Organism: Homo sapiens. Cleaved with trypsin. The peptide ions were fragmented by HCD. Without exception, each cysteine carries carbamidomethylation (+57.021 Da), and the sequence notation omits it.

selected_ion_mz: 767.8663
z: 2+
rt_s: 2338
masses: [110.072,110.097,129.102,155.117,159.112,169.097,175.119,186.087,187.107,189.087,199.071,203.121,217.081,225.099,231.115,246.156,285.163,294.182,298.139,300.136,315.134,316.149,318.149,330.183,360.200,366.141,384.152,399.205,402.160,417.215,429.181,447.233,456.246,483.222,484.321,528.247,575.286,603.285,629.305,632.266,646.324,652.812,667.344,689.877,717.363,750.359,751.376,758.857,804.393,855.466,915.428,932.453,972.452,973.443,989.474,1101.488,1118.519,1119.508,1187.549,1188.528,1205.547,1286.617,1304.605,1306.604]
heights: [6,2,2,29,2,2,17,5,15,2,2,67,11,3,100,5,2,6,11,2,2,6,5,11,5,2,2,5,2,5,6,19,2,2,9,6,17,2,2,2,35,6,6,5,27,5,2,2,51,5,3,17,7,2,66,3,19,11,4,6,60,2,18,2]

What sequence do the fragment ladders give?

The neutral mass is 1533.718 Da for the 2+ precursor at m/z 767.8663.

Start at 19.018 (water plus a proton) and follow the y series from the C-terminus:
y1 175.119: +156.101 = R
y2 246.156: +71.037 = A
y3 360.200: +114.044 = N
y4 447.233: +87.033 = S
y5 575.286: +128.053 = Q
y6 646.324: +71.038 = A
y7 717.363: +71.039 = A
y8 804.393: +87.030 = S
y9 932.453: +128.060 = Q
y10 989.474: +57.021 = G
y11 1118.519: +129.045 = E
y12 1205.547: +87.028 = S
y13 1304.605: +99.058 = V
Gap from the last y ion to MH+: 230.12 = possibly M + V (order not shown)

b series read N-terminus first; origin at a proton (1.007):
b2 231.115: +230.108 = possibly E + T, or M + V (order not shown)
b3 330.183: +99.068 = V
b4 417.215: +87.032 = S
b? 603.285: +186.070 = possibly W, or A + D, or E + G (order not shown)

These singly charged ions give only part of the sequence: [230.108]VSEGQSAAQSNAR.

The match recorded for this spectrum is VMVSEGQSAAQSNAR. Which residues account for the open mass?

The gap of 230.108 is VM, calculated 230.109.
Its calculated mass is 1533.721 Da, and the precursor gives 1533.718.

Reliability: 99%
Annotation:
internal VS-28: 159.112
internal VS-18: 169.097
y1: 175.119
internal GQ: 186.087
internal VS: 187.107
internal SE-28: 189.087
internal SE-18: 199.071
a2: 203.121
internal SE: 217.081
b2: 231.115
y2: 246.156
internal VSE-18: 298.139
internal MVS-18: 300.136
internal VSE: 316.149
internal MVS: 318.149
b3: 330.183
y3: 360.200
b4-18: 399.205
internal SEGQ: 402.160
b4: 417.215
y4: 447.233
b5-18: 528.247
y5: 575.286
b6: 603.285
y6-17: 629.305
y6: 646.324
y13^2: 652.812
y7: 717.363
prec-18^2: 758.857
y8: 804.393
y9-17: 915.428
y9: 932.453
y10-17: 972.452
y10: 989.474
y11-17: 1101.488
y11: 1118.519
y12-18: 1187.549
y12-17: 1188.528
y12: 1205.547
y13-18: 1286.617
y13: 1304.605